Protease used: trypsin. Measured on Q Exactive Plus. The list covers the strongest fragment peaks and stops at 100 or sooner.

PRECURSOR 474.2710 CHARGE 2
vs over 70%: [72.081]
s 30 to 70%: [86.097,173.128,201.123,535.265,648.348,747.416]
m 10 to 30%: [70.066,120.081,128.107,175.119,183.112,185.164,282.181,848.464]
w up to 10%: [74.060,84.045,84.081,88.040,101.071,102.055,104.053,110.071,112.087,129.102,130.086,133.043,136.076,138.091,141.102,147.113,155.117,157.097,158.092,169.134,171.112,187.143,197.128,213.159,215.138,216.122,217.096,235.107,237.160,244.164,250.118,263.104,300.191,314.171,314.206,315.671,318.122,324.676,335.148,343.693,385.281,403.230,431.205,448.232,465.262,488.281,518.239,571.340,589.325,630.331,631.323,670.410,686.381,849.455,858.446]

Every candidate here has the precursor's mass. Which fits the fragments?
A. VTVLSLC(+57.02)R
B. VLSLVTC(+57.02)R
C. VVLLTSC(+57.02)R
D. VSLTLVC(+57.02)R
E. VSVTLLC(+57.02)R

A
Tally of matched b and y ions: 10 for A, 8 for B, 3 for C, 6 for D and 4 for E.

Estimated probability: 99%
Interpreted peaks:
m/z 72.081: imm V
m/z 648.348: y5
m/z 535.265: y4
m/z 173.128: a2
m/z 747.416: y6
m/z 86.097: imm L/I
m/z 201.123: b2
m/z 183.112: b2-H2O
m/z 282.181: b3-H2O
m/z 175.119: y1
m/z 185.164: int. VL-CO
m/z 848.464: y7
m/z 318.122: y2-NH3
m/z 448.232: y3
m/z 213.159: int. VL
m/z 74.060: imm T
m/z 335.148: y2
m/z 300.191: b3
m/z 518.239: y4-NH3
m/z 431.205: y3-NH3
m/z 158.092: y1-NH3
m/z 631.323: y5-NH3
m/z 133.043: imm C(cam)
m/z 314.206: int. TVL
m/z 465.262: prec-H2O^2+
m/z 324.676: y5^2+
m/z 112.087: imm R-NH3
m/z 315.671: y5-H2O^2+